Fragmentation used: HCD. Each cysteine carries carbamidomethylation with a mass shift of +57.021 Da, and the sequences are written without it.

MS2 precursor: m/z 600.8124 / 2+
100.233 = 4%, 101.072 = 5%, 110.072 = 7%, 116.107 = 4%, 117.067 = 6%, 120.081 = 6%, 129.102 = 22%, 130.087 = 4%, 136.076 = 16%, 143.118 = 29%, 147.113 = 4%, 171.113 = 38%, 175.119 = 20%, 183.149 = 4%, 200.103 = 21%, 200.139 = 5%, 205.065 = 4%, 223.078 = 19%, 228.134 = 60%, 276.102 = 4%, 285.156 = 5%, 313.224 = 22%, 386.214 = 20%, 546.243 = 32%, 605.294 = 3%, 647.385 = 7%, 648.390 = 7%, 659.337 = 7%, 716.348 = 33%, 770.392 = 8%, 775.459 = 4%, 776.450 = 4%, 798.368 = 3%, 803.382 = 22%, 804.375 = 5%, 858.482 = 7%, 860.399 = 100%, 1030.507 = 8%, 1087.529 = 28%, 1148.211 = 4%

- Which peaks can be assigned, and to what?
  175.12 [y1 +R] | 386.21 [y3 +PN] | 546.24 [y4 +C] | 716.35 [y6 +GI] | 803.38 [y7 +S] | 860.40 [y8 +G] | 1030.51 [y10 +GL] | 1087.53 [y11 +G] | 171.11 [b2 +LG] | 228.13 [b3 +G] | 143.12 [a2] | 200.14 [a3] | 285.16 [GGLG internal]

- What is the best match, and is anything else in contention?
  LGGLGSGICPNR
ID confidence: 0.99

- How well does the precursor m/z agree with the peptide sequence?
  Computed m/z 600.8113, giving +1.8 ppm error.